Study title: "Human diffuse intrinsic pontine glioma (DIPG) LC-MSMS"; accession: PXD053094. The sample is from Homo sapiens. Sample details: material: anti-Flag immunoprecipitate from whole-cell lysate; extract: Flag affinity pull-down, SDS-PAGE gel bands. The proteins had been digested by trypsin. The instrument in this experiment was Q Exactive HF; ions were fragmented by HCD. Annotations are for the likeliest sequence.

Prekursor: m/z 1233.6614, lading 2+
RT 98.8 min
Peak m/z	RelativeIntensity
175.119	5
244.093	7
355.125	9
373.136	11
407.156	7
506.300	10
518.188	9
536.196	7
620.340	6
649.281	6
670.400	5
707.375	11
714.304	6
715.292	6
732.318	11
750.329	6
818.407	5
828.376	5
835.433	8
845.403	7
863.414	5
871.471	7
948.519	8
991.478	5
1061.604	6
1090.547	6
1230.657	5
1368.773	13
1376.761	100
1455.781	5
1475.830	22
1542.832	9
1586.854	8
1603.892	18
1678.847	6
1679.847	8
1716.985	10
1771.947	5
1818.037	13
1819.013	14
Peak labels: 506.300 y4, 620.340 y5 +N, 707.375 y6 +S, 835.433 y7 +Q, 948.519 y8 +L, 1061.604 y9 +L, 1376.761 y12 +PAF, 1475.830 y13 +V, 1603.892 y14 +Q, 1716.985 y15 +L, 1818.037 y16 +T, 244.093 b2 +EN, 373.136 b3 +E, 536.196 b4 +Y, 649.281 b5 +L, 750.329 b6 +T, 863.414 b7 +L, 991.478 b8 +Q, 1090.547 b9 +V, 818.407 y7-NH3, 1586.854 y14-NH3, 355.125 b3-H2O, 518.188 b4-H2O, 732.318 b6-H2O, 845.403 b7-H2O, 407.156 NEY internal
Interpretation: ENEYLTLQVPAFLLQSNPYVK
ID confidence: almost certain, 99%
Modifications: none | Theoretical neutral mass: 2465.2842 Da | Precursor error: +9.7 ppm | Share of listed intensity explained: 76% | From protein: Integrator complex subunit 8 (INTS8, Q75QN2) | Position in protein: 672-692 | Protein's organism: Homo sapiens | Order not fixed by the main ion series: E1-N2, P10-F12, P18-K21